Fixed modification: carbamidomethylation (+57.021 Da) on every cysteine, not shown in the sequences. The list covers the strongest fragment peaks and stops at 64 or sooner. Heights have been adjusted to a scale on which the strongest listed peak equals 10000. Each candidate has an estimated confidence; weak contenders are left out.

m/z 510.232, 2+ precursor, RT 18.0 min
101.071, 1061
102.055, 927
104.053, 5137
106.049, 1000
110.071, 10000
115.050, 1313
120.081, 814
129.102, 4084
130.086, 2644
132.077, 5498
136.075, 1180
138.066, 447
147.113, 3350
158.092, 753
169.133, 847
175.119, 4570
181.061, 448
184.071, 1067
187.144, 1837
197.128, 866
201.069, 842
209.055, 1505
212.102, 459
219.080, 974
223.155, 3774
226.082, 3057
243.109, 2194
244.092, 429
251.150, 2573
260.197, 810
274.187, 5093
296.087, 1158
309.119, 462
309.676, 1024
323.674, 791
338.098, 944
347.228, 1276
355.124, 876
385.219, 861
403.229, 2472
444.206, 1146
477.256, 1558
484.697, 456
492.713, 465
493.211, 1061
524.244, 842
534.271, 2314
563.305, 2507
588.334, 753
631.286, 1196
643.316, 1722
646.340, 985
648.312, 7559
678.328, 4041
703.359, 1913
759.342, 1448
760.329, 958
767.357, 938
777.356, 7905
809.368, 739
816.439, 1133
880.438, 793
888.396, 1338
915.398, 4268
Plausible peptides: {"NQENMEVR": 0.99}
Mods: none; Elemental formula: C39H66N14O16S; Monoisotopic mass: 1018.4502 Da; Bonds covered: 6 of 7; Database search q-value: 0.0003; Order not shown by the fragments: N1-Q2
What each peak is:
101.071, 1061 (immonium Q)
102.055, 927 (immonium E)
104.053, 5137 (immonium M)
106.049, 1000 (?)
110.071, 10000 (?)
115.050, 1313 (?)
120.081, 814 (?)
129.102, 4084 (?)
130.086, 2644 (?)
132.077, 5498 (?)
136.075, 1180 (?)
138.066, 447 (?)
147.113, 3350 (?)
158.092, 753 (y1-NH3+)
169.133, 847 (?)
175.119, 4570 (y1+)
181.061, 448 (?)
184.071, 1067 (?)
187.144, 1837 (?)
197.128, 866 (?)
201.069, 842 (?)
209.055, 1505 (?)
212.102, 459 (?)
219.080, 974 (?)
223.155, 3774 (?)
226.082, 3057 (b2-NH3+)
243.109, 2194 (b2+)
244.092, 429 (?)
251.150, 2573 (?)
260.197, 810 (?)
274.187, 5093 (y2+)
296.087, 1158 (?)
309.119, 462 (?)
309.676, 1024 (?)
323.674, 791 (?)
338.098, 944 (?)
347.228, 1276 (?)
355.124, 876 (b3-NH3+)
385.219, 861 (y3-H2O+)
403.229, 2472 (y3+)
444.206, 1146 (y7-H2O++)
477.256, 1558 (?)
484.697, 456 (?)
492.713, 465 (?)
493.211, 1061 (?)
524.244, 842 (?)
534.271, 2314 (y4+)
563.305, 2507 (?)
588.334, 753 (?)
631.286, 1196 (y5-NH3+)
643.316, 1722 (?)
646.340, 985 (?)
648.312, 7559 (y5+)
678.328, 4041 (?)
703.359, 1913 (?)
759.342, 1448 (y6-H2O+)
760.329, 958 (y6-NH3+)
767.357, 938 (?)
777.356, 7905 (y6+)
809.368, 739 (?)
816.439, 1133 (?)
880.438, 793 (?)
888.396, 1338 (y7-NH3+)
915.398, 4268 (?)
Further peaks fit a co-eluting peptide: HLDTGM(+15.99)SLK, charge 2, m/z 509.25; its peaks: y1+ 147.113, b2+ 251.150, y2+ 260.197, y3+ 347.228, b5+ 524.244, y7+ 767.357, y8+ 880.438

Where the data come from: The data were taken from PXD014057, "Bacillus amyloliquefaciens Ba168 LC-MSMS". The material is from Bacillus amyloliquefaciens. Proteins were subjected to digestion with trypsin. The instrument in this experiment was Q Exactive.